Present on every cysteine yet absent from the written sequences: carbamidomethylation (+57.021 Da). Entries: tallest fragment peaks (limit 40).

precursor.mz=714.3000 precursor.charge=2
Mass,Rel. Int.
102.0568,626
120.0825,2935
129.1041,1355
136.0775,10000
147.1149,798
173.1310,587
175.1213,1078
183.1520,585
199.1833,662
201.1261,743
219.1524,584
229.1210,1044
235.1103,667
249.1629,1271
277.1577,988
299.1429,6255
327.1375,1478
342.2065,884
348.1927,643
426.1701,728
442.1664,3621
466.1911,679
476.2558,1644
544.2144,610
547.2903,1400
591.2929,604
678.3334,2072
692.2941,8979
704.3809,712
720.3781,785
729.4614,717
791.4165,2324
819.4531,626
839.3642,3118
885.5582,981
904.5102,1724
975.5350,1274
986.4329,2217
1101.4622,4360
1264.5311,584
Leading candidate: YYDFFPECMR [secure, 99%]
Modifications: only the fixed ones; Calculated monoisotopic mass: 1426.5686 Da; Explained intensity: 64%; Cleavages seen: 7 of 9; Precursor neutral mass: 1426.585 Da; Order not shown by the fragments: P6-E7, C8-M9
What each peak is:
m/z 102.0568: immonium E
m/z 120.0825: immonium F
m/z 136.0775: immonium Y
m/z 175.1213: y1
m/z 299.1429: a2
m/z 327.1375: b2
m/z 426.1701: YDF internal
m/z 442.1664: b3
m/z 466.1911: y3
m/z 692.2941: y5
m/z 839.3642: y6
m/z 986.4329: y7
m/z 1101.4622: y8
m/z 1264.5311: y9

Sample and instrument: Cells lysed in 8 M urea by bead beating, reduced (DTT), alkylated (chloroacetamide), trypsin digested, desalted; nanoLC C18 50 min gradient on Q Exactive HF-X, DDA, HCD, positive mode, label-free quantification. Recorded for this sample: material: bacterial cells; medium: meat simulation medium; time: exponential growth phase. enzyme=trypsin. The mass spectrometer used was Q Exactive HF-X, with HCD as the fragmentation method.